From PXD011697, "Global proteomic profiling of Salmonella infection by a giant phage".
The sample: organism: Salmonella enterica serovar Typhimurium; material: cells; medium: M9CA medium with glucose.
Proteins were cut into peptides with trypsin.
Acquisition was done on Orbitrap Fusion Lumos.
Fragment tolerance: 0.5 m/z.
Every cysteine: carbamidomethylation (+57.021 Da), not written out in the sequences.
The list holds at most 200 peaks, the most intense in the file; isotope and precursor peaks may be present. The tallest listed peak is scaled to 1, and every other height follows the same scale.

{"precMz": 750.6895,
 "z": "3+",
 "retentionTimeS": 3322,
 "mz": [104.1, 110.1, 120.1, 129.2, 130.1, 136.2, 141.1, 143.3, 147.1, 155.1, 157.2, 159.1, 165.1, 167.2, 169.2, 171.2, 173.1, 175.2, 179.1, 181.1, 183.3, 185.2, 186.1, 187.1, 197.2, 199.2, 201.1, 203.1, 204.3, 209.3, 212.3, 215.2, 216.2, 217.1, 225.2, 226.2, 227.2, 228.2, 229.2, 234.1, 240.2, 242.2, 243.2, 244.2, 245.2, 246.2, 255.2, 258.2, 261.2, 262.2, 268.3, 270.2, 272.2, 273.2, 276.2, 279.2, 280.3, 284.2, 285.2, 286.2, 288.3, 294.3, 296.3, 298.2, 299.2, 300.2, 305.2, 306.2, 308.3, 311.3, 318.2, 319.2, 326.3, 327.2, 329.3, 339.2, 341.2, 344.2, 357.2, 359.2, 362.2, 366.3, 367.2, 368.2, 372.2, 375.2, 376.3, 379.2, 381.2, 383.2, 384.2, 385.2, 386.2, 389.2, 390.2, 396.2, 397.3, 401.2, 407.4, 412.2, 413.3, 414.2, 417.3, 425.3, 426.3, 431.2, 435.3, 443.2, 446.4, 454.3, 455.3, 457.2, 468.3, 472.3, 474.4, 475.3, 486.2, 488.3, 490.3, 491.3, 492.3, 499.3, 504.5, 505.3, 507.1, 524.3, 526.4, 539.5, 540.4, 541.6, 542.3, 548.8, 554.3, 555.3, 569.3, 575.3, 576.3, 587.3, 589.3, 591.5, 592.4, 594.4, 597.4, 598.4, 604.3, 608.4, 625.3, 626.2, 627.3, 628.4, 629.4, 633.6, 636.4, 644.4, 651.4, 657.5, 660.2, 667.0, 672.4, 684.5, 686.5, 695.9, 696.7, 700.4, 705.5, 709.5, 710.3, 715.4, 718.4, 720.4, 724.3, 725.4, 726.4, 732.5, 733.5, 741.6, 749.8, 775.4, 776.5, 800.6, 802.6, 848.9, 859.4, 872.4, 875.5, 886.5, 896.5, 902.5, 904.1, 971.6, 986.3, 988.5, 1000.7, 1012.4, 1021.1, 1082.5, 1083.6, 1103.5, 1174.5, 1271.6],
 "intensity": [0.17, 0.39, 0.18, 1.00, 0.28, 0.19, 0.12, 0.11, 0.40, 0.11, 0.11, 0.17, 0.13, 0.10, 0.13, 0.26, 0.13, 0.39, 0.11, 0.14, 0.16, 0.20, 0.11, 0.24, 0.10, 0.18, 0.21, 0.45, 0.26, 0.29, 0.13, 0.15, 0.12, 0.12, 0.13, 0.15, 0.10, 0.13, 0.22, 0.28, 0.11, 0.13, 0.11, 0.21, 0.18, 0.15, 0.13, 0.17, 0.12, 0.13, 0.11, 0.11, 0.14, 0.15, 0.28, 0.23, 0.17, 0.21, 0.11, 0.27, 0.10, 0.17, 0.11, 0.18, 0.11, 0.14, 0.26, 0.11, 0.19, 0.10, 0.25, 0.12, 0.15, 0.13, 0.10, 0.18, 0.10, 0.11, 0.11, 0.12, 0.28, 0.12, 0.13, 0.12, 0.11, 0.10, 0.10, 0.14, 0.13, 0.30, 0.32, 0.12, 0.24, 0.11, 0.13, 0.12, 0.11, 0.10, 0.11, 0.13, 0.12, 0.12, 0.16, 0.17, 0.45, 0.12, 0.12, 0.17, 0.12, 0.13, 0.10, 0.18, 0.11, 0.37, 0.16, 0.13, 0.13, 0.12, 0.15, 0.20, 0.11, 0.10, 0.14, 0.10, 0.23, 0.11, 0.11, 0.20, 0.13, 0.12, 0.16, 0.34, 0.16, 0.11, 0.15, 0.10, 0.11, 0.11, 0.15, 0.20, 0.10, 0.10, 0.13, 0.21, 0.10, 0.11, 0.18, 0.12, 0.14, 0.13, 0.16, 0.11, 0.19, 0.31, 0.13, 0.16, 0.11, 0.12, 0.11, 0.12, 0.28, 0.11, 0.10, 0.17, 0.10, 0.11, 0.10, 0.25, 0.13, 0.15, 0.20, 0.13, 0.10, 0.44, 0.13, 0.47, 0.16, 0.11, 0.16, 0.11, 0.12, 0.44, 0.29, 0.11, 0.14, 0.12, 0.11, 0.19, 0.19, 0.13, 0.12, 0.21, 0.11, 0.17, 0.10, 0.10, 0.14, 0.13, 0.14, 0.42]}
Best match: M[+15.9949]MM[+15.9949]QPSIKPADEGSAGDIIAR
Est. probability: 70%
Other candidates: MM[+15.9949]M[+15.9949]QPSIKPADEGSAGDIIAR - 25%
The fragments leave the site open.
Observed mass: 2249.047 Da
Assignments, taking the likeliest candidate: 104.1 M immonium | 175.2 y1 | 279.2 b2 | 359.2 y3 | 426.3 b3 or b7²⁺ | 472.3 y4 | 554.3 b4 | 587.3 y5 | 636.4 y13²⁺ | 644.4 y6 | 700.4 y14²⁺ | 715.4 y7 | 800.6 y16²⁺ | 802.6 y8 | 848.9 y17²⁺ | 859.4 y9 | 988.5 y10 | 1103.5 y11 | 1174.5 y12 | 1271.6 y13